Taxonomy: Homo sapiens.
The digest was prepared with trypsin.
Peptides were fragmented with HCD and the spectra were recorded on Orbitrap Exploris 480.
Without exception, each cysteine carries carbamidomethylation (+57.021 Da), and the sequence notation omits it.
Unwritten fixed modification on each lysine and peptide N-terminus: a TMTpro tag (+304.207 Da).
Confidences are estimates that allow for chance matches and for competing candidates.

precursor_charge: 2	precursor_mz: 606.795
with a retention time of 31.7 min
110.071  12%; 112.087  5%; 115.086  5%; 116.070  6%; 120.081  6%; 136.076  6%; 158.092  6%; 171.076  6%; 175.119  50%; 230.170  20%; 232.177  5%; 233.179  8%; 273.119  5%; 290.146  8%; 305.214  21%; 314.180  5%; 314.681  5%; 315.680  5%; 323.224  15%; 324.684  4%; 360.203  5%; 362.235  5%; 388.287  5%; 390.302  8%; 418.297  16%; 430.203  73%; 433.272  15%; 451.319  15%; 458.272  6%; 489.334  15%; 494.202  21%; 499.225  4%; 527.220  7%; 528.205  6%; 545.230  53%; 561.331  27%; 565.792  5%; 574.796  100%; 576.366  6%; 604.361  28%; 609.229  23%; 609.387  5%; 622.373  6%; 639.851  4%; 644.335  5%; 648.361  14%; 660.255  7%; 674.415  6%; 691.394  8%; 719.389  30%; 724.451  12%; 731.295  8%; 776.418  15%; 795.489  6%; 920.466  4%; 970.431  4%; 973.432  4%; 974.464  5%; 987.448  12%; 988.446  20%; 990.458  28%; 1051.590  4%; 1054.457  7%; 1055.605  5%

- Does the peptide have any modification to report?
  Yes (oxidation on M6).

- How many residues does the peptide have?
  It has 8 residues.

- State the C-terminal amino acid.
  Arginine, R.

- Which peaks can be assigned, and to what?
  175.119 is y1, 290.146 is y2, 494.202 is y4, 609.229 is y5, 418.297 is b1, 489.334 is b2, 604.361 is b3, 719.389 is b4, 158.092 is y1-NH3, 273.119 is y2-NH3, 430.203 is y4-CH4SO, 545.230 is y5-CH4SO, 660.255 is y6-CH4SO, 731.295 is y7-CH4SO, 390.302 is a1, 576.366 is a3, 691.394 is a4, 574.796 is precursor-CH4SO++, 112.087 is immonium R-NH3, 305.214 is tag ion

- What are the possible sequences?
  - LADDGM(+15.99)DR, 0.99